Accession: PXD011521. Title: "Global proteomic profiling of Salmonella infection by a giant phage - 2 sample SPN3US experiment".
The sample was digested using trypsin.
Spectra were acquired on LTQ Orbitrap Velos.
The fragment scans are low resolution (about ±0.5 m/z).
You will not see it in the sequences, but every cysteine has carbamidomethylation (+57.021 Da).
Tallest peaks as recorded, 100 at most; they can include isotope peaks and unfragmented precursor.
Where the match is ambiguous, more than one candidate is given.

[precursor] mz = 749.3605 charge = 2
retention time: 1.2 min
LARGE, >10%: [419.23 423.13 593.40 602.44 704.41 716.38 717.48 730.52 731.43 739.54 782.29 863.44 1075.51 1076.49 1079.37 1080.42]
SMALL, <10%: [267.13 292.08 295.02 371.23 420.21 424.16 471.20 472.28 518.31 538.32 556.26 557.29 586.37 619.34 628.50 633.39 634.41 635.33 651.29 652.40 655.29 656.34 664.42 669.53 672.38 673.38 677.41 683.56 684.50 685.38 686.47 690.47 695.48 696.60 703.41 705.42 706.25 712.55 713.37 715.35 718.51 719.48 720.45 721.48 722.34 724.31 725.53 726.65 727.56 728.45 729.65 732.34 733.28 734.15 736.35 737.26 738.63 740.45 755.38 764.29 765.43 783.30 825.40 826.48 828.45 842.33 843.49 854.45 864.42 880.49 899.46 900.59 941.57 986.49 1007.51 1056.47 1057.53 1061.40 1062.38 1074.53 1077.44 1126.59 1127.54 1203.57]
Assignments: y3 +PFR = 419.23 | y4 +V = 518.31 | y5 +T = 619.34 | y6 +P = 716.38 | y7 +F = 863.44 | y9 +PD = 1075.51 | y10 +Q = 1203.57 | y10^2 = 602.44 | b2 +MY = 295.02 | b3 +Q = 423.13 | b6 +PDF = 782.29 | b9 +PTV = 1079.37 | y10-H2O^2 = 593.40 | b6-H2O = 764.29 | a2 = 267.13 | y3 iso1 = 420.21 | b3 iso1 = 424.16 | y6 iso1 = 717.48 | b6 iso1 = 783.30 | y7 iso1 = 864.42 | y9 iso1 = 1076.49 | b9 iso1 = 1080.42
Proposed peptides:
  MYQPDFPTVPFR (high)
PTMs: none; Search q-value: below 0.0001; Observed mass: 1496.706 Da; Residues the ladder does not order: M1-Y2, P4-D5, P10-R12